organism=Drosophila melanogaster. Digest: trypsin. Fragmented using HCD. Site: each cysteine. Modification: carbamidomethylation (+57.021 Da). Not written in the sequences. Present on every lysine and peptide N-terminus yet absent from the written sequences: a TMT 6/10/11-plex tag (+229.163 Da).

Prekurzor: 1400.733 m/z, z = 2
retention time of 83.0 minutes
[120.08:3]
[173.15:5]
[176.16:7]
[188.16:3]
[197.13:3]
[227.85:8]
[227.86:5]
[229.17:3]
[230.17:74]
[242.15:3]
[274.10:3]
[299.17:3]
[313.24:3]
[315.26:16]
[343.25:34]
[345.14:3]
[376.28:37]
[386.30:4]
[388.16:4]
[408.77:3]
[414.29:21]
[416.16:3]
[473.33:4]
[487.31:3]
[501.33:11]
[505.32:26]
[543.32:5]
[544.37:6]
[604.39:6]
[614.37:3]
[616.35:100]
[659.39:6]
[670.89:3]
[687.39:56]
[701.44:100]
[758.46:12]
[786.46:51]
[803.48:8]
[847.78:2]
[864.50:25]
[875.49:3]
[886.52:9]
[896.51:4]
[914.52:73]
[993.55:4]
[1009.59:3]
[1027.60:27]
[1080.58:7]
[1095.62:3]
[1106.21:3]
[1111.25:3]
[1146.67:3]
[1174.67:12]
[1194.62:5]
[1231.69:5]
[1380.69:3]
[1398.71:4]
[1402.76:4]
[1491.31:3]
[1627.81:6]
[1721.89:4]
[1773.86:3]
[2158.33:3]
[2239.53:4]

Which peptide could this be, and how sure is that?
1) IASDAVQIFGGNGFNSEYPVEK [99%]

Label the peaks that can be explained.
701.44 -> y4; 616.35 -> b4; 230.17 -> whole tag; 914.52 -> b7; 687.39 -> b5; 786.46 -> b6; 376.28 -> y1; 343.25 -> b1; 1027.60 -> b8; 505.32 -> y2; 864.50 -> y5; 414.29 -> b2; 315.26 -> a1; 758.46 -> a6; 1174.67 -> b9; 501.33 -> b3; 886.52 -> a7; 1080.58 -> y7; 659.39 -> a5; 604.39 -> y3; 1194.62 -> y8; 1231.69 -> b10; 1398.71 -> y10; 473.33 -> a3; 1402.76 -> b12; 896.51 -> b7-H2O; 386.30 -> a2; 993.55 -> y6; 197.13 -> internal-PV; 1773.86 -> y14; 299.17 -> internal-AVQ; 1146.67 -> a9; 487.31 -> y2-H2O; 345.14 -> internal-ASDA; 274.10 -> internal-ASD; 1009.59 -> b8-H2O; 242.15 -> internal-QI; 120.08 -> immonium F

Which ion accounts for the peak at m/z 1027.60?
You are looking at b8 at m/z 1027.60, which corresponds to the first 8 residues (IASDAVQI), charge 1+.

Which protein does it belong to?
Medium-chain specific acyl-CoA dehydrogenase, mitochondrial (Mcad, Q9VSA3), residues 364 to 385.

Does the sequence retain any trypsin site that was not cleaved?
No missed sites.

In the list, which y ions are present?
y1, y2, y3, y4, y5, y6, y7, y8, y10 and y14.